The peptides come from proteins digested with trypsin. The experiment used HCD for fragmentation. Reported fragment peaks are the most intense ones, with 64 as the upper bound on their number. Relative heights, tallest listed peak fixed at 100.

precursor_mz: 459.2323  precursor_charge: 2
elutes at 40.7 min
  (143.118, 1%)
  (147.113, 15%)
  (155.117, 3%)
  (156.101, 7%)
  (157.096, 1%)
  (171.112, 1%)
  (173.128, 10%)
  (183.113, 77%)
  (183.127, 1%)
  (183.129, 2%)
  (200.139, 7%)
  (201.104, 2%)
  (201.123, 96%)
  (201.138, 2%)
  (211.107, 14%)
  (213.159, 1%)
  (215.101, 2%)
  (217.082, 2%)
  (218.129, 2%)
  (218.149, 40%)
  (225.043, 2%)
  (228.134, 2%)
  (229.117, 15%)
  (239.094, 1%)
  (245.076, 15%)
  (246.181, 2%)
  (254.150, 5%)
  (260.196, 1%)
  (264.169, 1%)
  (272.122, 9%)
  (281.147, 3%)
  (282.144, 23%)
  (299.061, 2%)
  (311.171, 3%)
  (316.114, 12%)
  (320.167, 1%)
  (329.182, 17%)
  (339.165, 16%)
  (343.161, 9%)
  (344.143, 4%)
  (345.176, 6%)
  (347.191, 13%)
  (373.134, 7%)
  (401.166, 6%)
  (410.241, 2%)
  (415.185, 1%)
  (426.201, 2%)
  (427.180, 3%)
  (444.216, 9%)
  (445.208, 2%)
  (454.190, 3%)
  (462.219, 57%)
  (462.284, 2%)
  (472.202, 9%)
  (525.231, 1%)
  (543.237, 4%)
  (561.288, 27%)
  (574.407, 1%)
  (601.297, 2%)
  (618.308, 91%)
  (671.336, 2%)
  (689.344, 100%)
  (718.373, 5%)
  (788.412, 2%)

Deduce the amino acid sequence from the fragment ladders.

Precursor m/z = 459.2323, charge = 2+, neutral mass = 916.450 Da.

y series, C-terminal residue first, counted from water plus a proton (19.018):
y1 147.113: +128.095 = K
y2 218.149: +71.036 = A
y3 347.191: +129.042 = E
y4 462.219: +115.028 = D
y5 561.288: +99.069 = V
y6 618.308: +57.020 = G
y7 689.344: +71.036 = A
y8 788.412: +99.068 = V
From the final y ion to the full peptide (MH+): 129.05 = E

Result: EVAGVDEAK, 916.450 Da (calculated).

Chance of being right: 0.99
Peaks accounted for: int VA-CO at 143.118; y1 at 147.113; int GV at 157.096; int VA at 171.112; y2-H2O at 200.139; a2 at 201.123; b2-H2O at 211.107; int VD at 215.101; int DE-CO at 217.082; y2 at 218.149; int VAG at 228.134; b2 at 229.117; int DE at 245.076; int GVD at 272.122; y5++ at 281.147; b3-H2O at 282.144; int DEA at 316.114; y3-H2O at 329.182; b4-H2O at 339.165; int AGVD at 343.161; int VDE at 344.143; y7++ at 345.176; y3 at 347.191; int GVDE at 401.166; y4 at 462.219; y5 at 561.288; y6 at 618.308; y7-H2O at 671.336; y7 at 689.344; y8 at 788.412